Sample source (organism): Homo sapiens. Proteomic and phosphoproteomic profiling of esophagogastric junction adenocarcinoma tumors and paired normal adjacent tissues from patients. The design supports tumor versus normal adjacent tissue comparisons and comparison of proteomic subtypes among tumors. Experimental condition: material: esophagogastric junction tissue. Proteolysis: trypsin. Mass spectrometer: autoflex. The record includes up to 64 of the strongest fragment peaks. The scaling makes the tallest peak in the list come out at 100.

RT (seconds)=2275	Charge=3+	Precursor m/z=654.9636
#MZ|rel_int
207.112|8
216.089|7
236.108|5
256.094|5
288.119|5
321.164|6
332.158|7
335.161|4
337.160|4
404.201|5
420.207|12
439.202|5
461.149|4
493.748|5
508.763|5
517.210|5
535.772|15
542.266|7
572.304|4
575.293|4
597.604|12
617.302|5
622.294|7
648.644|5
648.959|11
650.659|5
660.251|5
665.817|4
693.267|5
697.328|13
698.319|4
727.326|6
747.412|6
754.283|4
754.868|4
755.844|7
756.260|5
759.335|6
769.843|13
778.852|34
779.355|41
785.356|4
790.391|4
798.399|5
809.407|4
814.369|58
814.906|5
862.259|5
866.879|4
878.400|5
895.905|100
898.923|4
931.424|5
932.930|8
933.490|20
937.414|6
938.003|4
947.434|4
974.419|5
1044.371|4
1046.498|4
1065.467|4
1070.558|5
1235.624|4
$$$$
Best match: TAYAYC[Carbamidomethyl]YHGETLLASDK
Conf.: firm
Other possibilities: none in contention
Modifications: carbamidomethylation on C6
Molecular formula: C87H127N21O29S
Theoretical neutral mass: 1961.8829 Da
Intensity explained: 60%
Backbone bonds with an ion: 10 of 16
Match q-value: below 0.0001
From protein: BRO1 domain-containing protein BROX (BROX, Q5VW32)
Protein positions: 250-266
Taxon: Homo sapiens
Peak assignments:
420.207  y_4
747.412  y_7
933.490  y_9
1070.558  y_10
535.772  y_10^2+
617.302  y_11^2+
697.328  y_12^2+
778.852  y_13^2+
814.369  y_14^2+
895.905  y_15^2+
597.604  y_15^3+
931.424  y_16^2+
769.843  y_13-H2O^2+
648.959  precursor-H2O^3+
288.119  GET internal
779.355  y_13^2+ isotope